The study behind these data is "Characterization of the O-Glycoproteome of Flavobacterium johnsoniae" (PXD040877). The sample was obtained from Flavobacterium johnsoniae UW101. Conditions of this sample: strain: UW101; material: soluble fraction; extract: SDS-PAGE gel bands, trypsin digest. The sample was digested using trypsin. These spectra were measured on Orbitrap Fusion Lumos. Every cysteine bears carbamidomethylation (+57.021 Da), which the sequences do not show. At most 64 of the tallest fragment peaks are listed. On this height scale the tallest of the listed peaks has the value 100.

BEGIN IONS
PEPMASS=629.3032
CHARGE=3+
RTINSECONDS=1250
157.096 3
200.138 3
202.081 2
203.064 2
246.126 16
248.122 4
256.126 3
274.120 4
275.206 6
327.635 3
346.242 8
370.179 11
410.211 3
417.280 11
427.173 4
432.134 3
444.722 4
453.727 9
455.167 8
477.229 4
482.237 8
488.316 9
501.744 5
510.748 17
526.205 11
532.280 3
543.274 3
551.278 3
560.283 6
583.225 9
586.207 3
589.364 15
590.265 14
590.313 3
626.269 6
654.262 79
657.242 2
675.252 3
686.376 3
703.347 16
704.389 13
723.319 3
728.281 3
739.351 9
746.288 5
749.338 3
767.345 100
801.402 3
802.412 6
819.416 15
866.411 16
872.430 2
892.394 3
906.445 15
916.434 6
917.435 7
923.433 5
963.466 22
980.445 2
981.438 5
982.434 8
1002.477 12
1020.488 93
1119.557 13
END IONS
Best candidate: [Formyl]-TMGHAGAIVGGSDDTAAAKK
Confidence in the match: 90%
Modifications: formylation on the N-terminus | Mass error: -6.5 ppm | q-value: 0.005 | Protein's organism: Flavobacterium johnsoniae
Peak annotations:
157.096 int(VG)
200.138 int(AK)
202.081 int(GGS)
203.064 int(SD)
275.206 y_2
327.635 b_7^2
346.242 y_3
410.211 y_8^2
417.280 y_4
427.173 a_4
444.722 y_9-18^2
453.727 y_9^2
455.167 b_4
482.237 y_10^2
488.316 y_5
501.744 y_11-18^2
510.748 y_11^2
526.205 b_5
551.278 y_12-18^2
560.283 y_12^2
583.225 b_6
589.364 y_6
626.269 a_7
654.262 b_7
686.376 y_7-18
704.389 y_7
739.351 a_8
749.338 b_8-18
767.345 b_8
801.402 y_8-18
819.416 y_8
866.411 b_9
906.445 y_9
923.433 b_10
963.466 y_10
1002.477 y_11-18
1020.488 y_11
1119.557 y_12